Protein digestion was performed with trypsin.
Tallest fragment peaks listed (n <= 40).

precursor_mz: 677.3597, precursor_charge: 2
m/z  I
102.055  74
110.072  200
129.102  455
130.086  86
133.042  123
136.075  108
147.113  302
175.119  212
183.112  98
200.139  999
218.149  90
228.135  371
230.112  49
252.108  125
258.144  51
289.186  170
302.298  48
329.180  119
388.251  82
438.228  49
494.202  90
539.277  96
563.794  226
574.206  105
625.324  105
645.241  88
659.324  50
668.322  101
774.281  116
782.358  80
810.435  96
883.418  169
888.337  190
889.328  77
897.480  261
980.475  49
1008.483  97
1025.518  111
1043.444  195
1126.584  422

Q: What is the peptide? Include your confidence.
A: NITQSGDHIVAAK (99%)

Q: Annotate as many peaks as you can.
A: 110.072 -> H immonium, 129.102 -> y_1-H2O, 130.086 -> y_1-NH3, 147.113 -> y_1, 200.139 -> a_2, 218.149 -> y_2, 228.135 -> b_2, 230.112 -> TQ internal, 289.186 -> y_3, 329.180 -> b_3, 388.251 -> y_4, 563.794 -> y_11^2+, 810.435 -> y_8, 897.480 -> y_9, 1025.518 -> y_10, 1126.584 -> y_11

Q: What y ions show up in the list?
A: y1, y2, y3, y4, y8, y9, y10 and y11.